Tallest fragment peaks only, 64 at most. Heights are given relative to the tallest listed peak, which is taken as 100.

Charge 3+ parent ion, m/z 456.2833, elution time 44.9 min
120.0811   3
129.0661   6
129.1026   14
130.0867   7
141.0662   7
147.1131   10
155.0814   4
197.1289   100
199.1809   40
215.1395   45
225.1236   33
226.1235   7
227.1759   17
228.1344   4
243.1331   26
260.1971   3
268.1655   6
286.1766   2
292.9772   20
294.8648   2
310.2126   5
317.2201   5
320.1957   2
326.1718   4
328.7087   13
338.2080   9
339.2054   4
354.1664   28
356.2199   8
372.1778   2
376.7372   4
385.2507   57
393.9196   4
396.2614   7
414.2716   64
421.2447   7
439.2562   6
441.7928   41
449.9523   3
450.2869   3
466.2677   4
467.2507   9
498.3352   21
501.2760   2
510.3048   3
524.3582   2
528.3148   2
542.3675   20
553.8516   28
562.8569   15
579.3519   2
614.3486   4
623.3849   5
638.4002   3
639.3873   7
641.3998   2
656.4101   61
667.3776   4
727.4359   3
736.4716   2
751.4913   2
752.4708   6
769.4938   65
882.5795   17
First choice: Q[Deamidated]LELILNKPGLK
Probability correct: 0.99
Monoisotopic mass: 1365.8232 Da
Precursor mass error: +3.6 ppm
Protein match: Aldo-keto reductase family 1 member D1 (AKR1D1, P51857)
Position in protein: 175-186
Taxon: Homo sapiens
Precursor neutral mass: 1365.828 Da
Residues the ladder does not order: Q1-L2
Fragment matches:
120.0811   3 [n/a]
129.0661   6 [n/a]
129.1026   14 [y1-H2O]
130.0867   7 [y1-NH3]
141.0662   7 [n/a]
147.1131   10 [y1]
155.0814   4 [internal-PG]
197.1289   100 [n/a]
199.1809   40 [internal-LI-CO]
215.1395   45 [a2]
225.1236   33 [b2-H2O]
226.1235   7 [n/a]
227.1759   17 [internal-LI]
228.1344   4 [internal-LN]
243.1331   26 [b2]
260.1971   3 [y2]
268.1655   6 [internal-PGL]
286.1766   2 [n/a]
292.9772   20 [n/a]
294.8648   2 [n/a]
310.2126   5 [n/a]
317.2201   5 [y3]
320.1957   2 [y6-NH3(2+)]
326.1718   4 [n/a]
328.7087   13 [y6(2+)]
338.2080   9 [internal-LEL-H2O]
339.2054   4 [n/a]
354.1664   28 [b3-H2O]
356.2199   8 [internal-LEL]
372.1778   2 [b3]
376.7372   4 [y7-NH3(2+)]
385.2507   57 [y7(2+)]
393.9196   4 [n/a]
396.2614   7 [y4-H2O]
414.2716   64 [y4]
421.2447   7 [n/a]
439.2562   6 [n/a]
441.7928   41 [y8(2+)]
449.9523   3 [n/a]
450.2869   3 [n/a]
466.2677   4 [n/a]
467.2507   9 [b4-H2O]
498.3352   21 [y9(2+)]
501.2760   2 [n/a]
510.3048   3 [n/a]
524.3582   2 [n/a]
528.3148   2 [n/a]
542.3675   20 [y5]
553.8516   28 [y10-H2O(2+)]
562.8569   15 [y10(2+)]
579.3519   2 [n/a]
614.3486   4 [n/a]
623.3849   5 [n/a]
638.4002   3 [n/a]
639.3873   7 [y6-NH3]
641.3998   2 [n/a]
656.4101   61 [y6]
667.3776   4 [n/a]
727.4359   3 [n/a]
736.4716   2 [n/a]
751.4913   2 [n/a]
752.4708   6 [y7-NH3]
769.4938   65 [y7]
882.5795   17 [y8]

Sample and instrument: The material is from Homo sapiens. The protease here was trypsin. The peptide ions were fragmented by HCD.